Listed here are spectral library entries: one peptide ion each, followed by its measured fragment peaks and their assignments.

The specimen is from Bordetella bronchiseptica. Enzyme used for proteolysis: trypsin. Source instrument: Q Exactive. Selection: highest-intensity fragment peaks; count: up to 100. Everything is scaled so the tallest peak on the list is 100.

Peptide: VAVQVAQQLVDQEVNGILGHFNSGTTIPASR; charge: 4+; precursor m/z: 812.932
101.072 28 imm. Q
102.056 4 imm. E
110.072 17 imm. H
117.103 4
120.081 4 imm. F
129.066 6
133.061 11
143.118 17 a2+
169.098 4 int(PA)
171.113 36 b2+
172.072 9 int(NG)
175.119 19 y1+
183.113 5
185.165 4
195.089 8 int(GH)
197.128 3
200.104 11 int(AQ)
200.140 7 int(VQ-CO)
201.124 5
214.119 4 int(VN)
214.155 4 int(QL-CO)
215.103 4 int(VD)
225.160 7
227.066 4
228.135 25 int(VQ)
240.098 7 int(QE-H2O)
241.082 4
242.151 4 int(QL)
244.093 27 int(DQ)
245.127 3 y2-NH3+
257.122 7
258.108 7 int(QE)
262.150 6 y2+
270.182 14 b3+
271.141 7 int(VNG)
285.158 12 int(NGI)
299.172 20 int(AVQ)
308.172 5 int(LGH)
311.135 4
327.204 6 int(VQV)
328.159 10
333.190 5 y3+
341.218 6 int(QLV)
342.156 4 int(GHF)
343.162 7 int(VDQ)
353.182 4
356.110 7
370.208 6 int(QQL)
373.136 17 int(DQE)
381.212 7 b4-NH3+
398.241 37 b4+
411.224 4
412.227 4 y4-H2O+
412.736 6
413.211 10 y4-NH3+
427.233 7 int(QVAQ)
430.242 100 y4+
441.238 5
452.250 3
456.247 3 int(QLVD)
469.271 14
472.205 7 int(VDQE)
497.310 20 b5+
526.303 4 y5-NH3+
540.319 5
543.328 11 y5+
568.347 15 b6+
569.358 4
592.321 5
597.339 4
644.383 11
644.834 4
645.371 4
654.360 4
672.837 5 y13++
696.412 10 b7+
729.375 6 y14++
745.427 5 y7+
767.442 4
802.447 10 y8+
814.936 6
824.466 26 b8+
838.480 5
871.457 14 y17++
889.477 15 y9+
912.474 4 y18-NH3++
920.985 6 y18++
937.549 17 b9+
985.508 6 y19++
1003.517 20 y10+
1036.618 4 b10+
1041.027 3 y20-NH3++
1098.546 5 y21-NH3++
1107.045 5 y21++
1107.555 7 y21++ iso1
1133.573 4 y11-NH3+
1150.587 26 y11+
1287.648 7 y12+
1344.670 22 y13+
1457.754 12 y14+
Posterior probability: 99%